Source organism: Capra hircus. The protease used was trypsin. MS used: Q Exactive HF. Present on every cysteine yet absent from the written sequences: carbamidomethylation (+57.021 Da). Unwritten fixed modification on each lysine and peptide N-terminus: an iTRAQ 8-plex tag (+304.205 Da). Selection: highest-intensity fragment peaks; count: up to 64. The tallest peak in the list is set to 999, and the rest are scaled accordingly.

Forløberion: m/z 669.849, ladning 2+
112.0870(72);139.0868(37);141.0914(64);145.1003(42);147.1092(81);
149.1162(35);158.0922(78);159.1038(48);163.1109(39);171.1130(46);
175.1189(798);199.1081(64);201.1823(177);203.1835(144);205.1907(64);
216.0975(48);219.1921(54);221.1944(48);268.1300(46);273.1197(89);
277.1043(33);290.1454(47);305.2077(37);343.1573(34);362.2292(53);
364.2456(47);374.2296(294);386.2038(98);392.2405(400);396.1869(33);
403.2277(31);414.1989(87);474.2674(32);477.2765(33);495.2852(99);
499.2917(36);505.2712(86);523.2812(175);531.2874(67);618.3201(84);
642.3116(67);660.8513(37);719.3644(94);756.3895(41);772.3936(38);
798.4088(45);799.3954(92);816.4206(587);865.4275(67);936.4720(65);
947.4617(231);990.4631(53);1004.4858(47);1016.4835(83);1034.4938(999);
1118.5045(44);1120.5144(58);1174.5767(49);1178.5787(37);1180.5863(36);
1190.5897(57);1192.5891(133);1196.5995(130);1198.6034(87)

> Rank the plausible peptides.
SMPTSGALDR (prob. 99%)

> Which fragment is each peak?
[(112.0870, "immonium R-NH3"), (158.0922, "y1-NH3"), (171.1130, "internal PT-CO"), (175.1189, "y1"), (199.1081, "internal PT"), (216.0975, "internal SGA"), (273.1197, "y2-NH3"), (290.1454, "y2"), (364.2456, "a1"), (386.2038, "y3-NH3"), (392.2405, "b1"), (403.2277, "y3"), (414.1989, "internal PTSGA"), (474.2674, "y4"), (495.2852, "a2"), (505.2712, "b2-H2O"), (523.2812, "b2"), (531.2874, "y5"), (618.3201, "y6"), (660.8513, "p-H2O^2+"), (719.3644, "y7"), (798.4088, "y8-H2O"), (799.3954, "y8-NH3"), (816.4206, "y8"), (865.4275, "b6"), (936.4720, "b7"), (947.4617, "y9")]

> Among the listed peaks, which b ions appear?
b1, b2, b6 and b7.

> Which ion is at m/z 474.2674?
The peak at m/z 474.2674 is assigned to y4, which represents the last 4 residues (ALDR), charge 1+.

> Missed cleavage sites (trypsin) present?
Zero.

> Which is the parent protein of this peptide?
Phosphoglucomutase 1 (A0A8C2NJA3), residues 328 to 337; the same sequence is also encoded elsewhere (other genes: 2).